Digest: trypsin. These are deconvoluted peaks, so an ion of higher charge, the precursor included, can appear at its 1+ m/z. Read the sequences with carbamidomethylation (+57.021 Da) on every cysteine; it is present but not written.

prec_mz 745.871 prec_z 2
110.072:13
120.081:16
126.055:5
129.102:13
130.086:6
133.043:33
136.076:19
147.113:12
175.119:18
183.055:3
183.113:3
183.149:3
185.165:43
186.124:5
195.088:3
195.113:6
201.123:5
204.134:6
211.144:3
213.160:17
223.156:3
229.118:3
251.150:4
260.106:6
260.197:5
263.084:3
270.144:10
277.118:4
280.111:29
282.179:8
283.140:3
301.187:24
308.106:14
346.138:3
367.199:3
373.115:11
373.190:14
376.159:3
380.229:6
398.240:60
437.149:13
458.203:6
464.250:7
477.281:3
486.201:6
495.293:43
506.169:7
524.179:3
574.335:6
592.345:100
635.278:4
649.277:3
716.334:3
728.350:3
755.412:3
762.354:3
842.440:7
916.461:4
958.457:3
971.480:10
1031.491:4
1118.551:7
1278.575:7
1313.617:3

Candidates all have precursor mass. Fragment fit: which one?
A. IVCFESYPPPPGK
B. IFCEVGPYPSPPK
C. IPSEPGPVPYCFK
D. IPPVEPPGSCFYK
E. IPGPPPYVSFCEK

Option A. Number of matched b and y ions: 13 for A, 2 for B, 2 for C, 2 for D and 2 for E.

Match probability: 99%
Annotated peaks: y6 (592.35), y4 (398.24), y5 (495.29), a2 (185.17), Imm-C(cam) (133.04), int. CF-28 (280.11), y3 (301.19), Imm-Y (136.08), b2 (213.16), Imm-F (120.08), b3 (373.19), int. CF (308.11), int. CFE (437.15), y1-18 (129.10), y1 (147.11), y9 (971.48), y10 (1118.55), y11 (1278.58), y8 (842.44), y4-18 (380.23), y1-17 (130.09), int. VC (260.11), int. PP (195.11), y2 (204.13), y2-18 (186.12), int. FE (277.12), y7 (755.41), int. CFES (524.18)